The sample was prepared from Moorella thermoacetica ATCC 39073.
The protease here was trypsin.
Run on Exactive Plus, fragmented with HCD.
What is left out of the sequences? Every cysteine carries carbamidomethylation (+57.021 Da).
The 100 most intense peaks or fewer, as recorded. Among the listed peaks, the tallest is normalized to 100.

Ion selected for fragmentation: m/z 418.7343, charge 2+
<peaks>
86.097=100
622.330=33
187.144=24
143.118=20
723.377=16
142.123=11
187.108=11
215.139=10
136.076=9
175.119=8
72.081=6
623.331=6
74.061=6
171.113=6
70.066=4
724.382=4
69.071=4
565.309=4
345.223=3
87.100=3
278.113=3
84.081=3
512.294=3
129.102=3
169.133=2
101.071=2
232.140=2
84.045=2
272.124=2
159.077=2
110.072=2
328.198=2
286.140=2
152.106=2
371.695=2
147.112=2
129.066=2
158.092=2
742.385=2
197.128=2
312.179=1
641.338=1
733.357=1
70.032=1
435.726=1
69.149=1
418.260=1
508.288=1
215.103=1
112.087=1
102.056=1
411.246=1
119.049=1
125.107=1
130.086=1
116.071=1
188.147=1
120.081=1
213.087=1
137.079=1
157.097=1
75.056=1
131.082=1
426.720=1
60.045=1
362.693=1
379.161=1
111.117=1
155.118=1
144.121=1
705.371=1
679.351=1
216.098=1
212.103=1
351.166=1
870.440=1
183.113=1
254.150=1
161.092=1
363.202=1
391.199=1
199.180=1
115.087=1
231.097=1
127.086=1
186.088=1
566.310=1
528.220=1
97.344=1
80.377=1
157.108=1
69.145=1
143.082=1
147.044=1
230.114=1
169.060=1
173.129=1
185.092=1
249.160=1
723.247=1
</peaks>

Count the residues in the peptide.
Residues: 8.

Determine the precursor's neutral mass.
The value is 835.454 Da, the product of (m/z − 1.00728) and 2.

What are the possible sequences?
ITGGYLGR (almost certain, 99%)

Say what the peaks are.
[(74.061, "Imm-T"), (86.097, "Imm-L/I"), (87.100, "Imm-L/I isotope"), (112.087, "Imm-R-NH3"), (131.082, "int(TG-CO)"), (136.076, "Imm-Y"), (137.079, "Imm-Y isotope"), (143.118, "int(LG-CO)"), (144.121, "int(LG-CO) isotope"), (157.108, "y1-H2O"), (158.092, "y1-NH3"), (159.077, "int(TG)"), (171.113, "int(LG)"), (175.119, "y1"), (187.144, "a2"), (188.147, "a2 isotope"), (197.128, "b2-H2O"), (215.139, "b2"), (216.098, "int(TGG)"), (232.140, "y2"), (254.150, "b3-H2O"), (278.113, "int(GGY)"), (328.198, "y3-NH3"), (345.223, "y3"), (379.161, "int(TGGY)"), (391.199, "int(GGYL)"), (508.288, "y4"), (565.309, "y5"), (566.310, "y5 isotope"), (622.330, "y6"), (623.331, "y6 isotope"), (705.371, "y7-H2O"), (723.377, "y7"), (724.382, "y7 isotope")]